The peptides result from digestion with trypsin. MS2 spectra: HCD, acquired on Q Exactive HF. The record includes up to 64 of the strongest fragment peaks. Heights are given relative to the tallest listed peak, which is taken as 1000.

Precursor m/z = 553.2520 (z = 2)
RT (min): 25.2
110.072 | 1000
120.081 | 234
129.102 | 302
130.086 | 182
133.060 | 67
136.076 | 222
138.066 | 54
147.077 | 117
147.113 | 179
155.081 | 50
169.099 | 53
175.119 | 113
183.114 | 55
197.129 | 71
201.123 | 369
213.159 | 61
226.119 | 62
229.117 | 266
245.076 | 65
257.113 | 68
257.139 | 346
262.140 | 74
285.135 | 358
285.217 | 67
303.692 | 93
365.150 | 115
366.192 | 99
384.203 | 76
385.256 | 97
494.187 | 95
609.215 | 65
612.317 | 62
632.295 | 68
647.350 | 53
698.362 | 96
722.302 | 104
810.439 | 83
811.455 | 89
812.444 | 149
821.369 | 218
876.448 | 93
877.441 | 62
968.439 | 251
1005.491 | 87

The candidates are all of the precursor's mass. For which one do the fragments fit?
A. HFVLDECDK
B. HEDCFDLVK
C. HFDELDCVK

Candidate A, HFVLDECDK. Matches (b and y ions) = 11 for A, 2 for B and 4 for C.

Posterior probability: 99%
Marked peaks:
110.072  imm(H)
120.081  imm(F)
129.102  y1-H2O
130.086  y1-NH3
147.113  y1
201.123  int(LD-CO)
213.159  int(VL)
229.117  int(LD)
245.076  int(DE)
257.139  a2
262.140  y2
285.135  b2
365.150  y3
366.192  b3-H2O
384.203  b3
494.187  y4
609.215  y5
612.317  b5
722.302  y6
821.369  y7
968.439  y8